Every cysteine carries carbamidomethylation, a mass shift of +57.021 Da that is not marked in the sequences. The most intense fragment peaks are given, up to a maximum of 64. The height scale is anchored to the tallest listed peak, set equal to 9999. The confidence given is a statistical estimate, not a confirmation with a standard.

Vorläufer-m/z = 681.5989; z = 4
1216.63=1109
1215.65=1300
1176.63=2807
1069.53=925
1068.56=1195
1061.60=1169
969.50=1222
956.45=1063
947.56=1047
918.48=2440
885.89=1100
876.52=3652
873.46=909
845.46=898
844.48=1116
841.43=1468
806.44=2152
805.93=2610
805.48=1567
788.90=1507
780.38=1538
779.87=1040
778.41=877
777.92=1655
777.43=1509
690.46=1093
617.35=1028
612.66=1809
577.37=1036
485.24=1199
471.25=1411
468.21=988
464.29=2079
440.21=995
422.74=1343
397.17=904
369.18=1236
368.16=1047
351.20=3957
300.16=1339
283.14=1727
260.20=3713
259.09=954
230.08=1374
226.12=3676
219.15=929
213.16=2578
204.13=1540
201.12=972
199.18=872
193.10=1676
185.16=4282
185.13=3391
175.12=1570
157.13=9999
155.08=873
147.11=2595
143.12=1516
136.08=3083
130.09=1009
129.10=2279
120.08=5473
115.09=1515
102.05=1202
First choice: VLEEVCASPQGPGALFVQSHLEDLK
Confidence in the match: firm
Monoisotopic mass: 2722.3636 Da
Share of listed intensity explained: 39%
From protein: RRP12-like protein (RRP12, Q5JTH9)
Residues: 794-818
Taxon: Homo sapiens
Observed mass: 2722.366 Da
Order not shown by the fragments: V1-L2, V5-S8, P9-Q10, P12-L15, S19-H20, L21-D23
Interpreted peaks:
102.05 imm E
120.08 imm F
129.10 y1-H2O+
130.09 y1-NH3+
147.11 y1+
185.16 a2+
213.16 b2+
226.12 internal PGA
260.20 y2+
283.14 internal PQG
471.25 b4+
612.66 y17+++
617.35 y5+
777.43 y14++
777.92 y14++ isotope
805.93 y15++
841.43 y7+
918.48 y17++
969.50 y8+
1068.56 y9+
1215.65 y10+

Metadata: The origin of the sample is Homo sapiens. Recorded for this sample: material: colorectal tissue, microdissected cells (FFPE); clinical group: adenoma. Digestion was done with trypsin. Fragmentation type: HCD.